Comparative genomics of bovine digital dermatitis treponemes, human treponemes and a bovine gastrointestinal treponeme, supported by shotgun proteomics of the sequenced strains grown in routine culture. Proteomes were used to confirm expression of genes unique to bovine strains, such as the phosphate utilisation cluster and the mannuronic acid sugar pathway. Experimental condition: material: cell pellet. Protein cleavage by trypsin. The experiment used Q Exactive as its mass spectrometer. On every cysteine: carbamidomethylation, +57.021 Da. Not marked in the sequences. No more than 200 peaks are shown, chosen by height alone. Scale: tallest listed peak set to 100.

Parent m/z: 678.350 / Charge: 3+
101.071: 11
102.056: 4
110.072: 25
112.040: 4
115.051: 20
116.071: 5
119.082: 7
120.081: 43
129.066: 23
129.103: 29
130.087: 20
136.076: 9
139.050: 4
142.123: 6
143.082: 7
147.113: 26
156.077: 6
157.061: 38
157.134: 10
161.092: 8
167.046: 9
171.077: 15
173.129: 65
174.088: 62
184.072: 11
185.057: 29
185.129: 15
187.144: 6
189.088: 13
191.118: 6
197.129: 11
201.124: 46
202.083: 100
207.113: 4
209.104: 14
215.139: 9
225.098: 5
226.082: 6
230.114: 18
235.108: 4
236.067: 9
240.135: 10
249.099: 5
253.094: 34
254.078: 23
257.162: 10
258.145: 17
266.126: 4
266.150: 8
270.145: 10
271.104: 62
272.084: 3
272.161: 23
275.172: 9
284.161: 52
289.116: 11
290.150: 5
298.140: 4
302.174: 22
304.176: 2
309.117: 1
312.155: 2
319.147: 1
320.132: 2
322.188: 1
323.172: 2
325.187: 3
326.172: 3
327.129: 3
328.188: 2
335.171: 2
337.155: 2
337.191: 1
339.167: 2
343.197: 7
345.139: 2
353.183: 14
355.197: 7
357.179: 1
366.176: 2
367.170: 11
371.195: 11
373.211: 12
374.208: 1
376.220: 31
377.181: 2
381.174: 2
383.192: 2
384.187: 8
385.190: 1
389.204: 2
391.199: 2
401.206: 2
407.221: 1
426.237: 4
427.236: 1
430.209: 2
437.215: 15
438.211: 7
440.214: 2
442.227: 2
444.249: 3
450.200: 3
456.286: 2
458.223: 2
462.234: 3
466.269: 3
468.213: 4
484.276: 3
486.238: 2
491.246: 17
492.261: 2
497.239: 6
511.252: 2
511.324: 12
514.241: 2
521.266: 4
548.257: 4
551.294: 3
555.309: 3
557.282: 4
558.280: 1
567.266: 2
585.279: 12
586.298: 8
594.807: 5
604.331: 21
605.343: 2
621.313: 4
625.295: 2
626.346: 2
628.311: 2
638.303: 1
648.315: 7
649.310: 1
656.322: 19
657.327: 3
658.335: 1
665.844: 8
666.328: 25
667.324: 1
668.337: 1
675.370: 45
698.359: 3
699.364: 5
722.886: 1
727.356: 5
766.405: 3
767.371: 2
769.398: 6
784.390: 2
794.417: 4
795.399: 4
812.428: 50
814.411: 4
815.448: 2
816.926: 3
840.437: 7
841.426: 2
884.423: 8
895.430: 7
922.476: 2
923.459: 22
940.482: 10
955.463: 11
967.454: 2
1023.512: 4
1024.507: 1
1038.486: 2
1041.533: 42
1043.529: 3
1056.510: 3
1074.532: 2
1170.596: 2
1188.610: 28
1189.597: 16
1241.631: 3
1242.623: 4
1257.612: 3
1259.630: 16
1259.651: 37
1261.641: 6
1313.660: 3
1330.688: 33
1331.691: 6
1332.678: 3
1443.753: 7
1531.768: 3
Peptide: NSSLTSLAAFTQHALDTQK
Est. probability: 0.99
Alternative assignments: none
Elemental formula: C87H141N25O31 | Theoretical neutral mass: 2032.0225 Da | Matched intensity: 67% | Protein match: Methyl-accepting chemotaxis protein (HMPREF9195_00325, A0AA87NN47) | Location: 262-280 | Observed mass: 2032.028 Da
Fragment ions: 101.071 imm. Q; 110.072 imm. H; 120.081 imm. F; 129.103 y1-H2O+; 130.087 y1-NH3+; 143.082 int AA; 147.113 y1+; 157.134 int LA-CO; 161.092 int TS-CO; 171.077 int TS-H2O; 173.129 int SL-CO; 174.088 a2+; 184.072 b2-H2O+; 185.057 b2-NH3+; 185.129 int LA; 187.144 int LT-CO; 189.088 int TS; 197.129 int LT-H2O; 201.124 int SL; 202.083 b2+; 209.104 int HA; 215.139 int LT; 230.114 int TQ; 257.162 y2-H2O+; 258.145 y2-NH3+; 266.126 int QH; 271.104 b3-H2O+; 272.084 b3-NH3+; 272.161 int SLA; 275.172 y2+; 284.161 int SLT-H2O; 289.116 b3+; 290.150 int AAF; 302.174 int SLT; 322.188 int HAL; 327.129 int DTQ-H2O; 343.197 int SLAA; 345.139 int DTQ; 367.170 int TQH; 373.211 int TSLA; 376.220 y3+; 377.181 int FTQ; 384.187 b4-H2O+; 385.190 b4-H2O+ isotope; 389.204 int SSLT; 391.199 int AAFT; 401.206 int ALDT; 437.215 int HALD; 438.211 int TQHA; 458.223 int LDTQ; 462.234 y8-NH3++; 491.246 y4+; 514.241 int FTQH; 521.266 y9++; 586.298 y10-NH3++; 594.807 y10++; 604.331 y5+; 621.313 y11-H2O++; 665.844 y12++; 675.370 y6+; 794.417 y7-H2O+; 795.399 y7-NH3+; 812.428 y7+; 922.476 y8-H2O+; 923.459 y8-NH3+; 940.482 y8+; 1041.533 y9+; 1170.596 y10-H2O+; 1188.610 y10+; 1241.631 y11-H2O+; 1242.623 y11-NH3+; 1259.630 y11+; 1313.660 y12-NH3+; 1330.688 y12+; 1331.691 y12+ isotope; 1443.753 y13+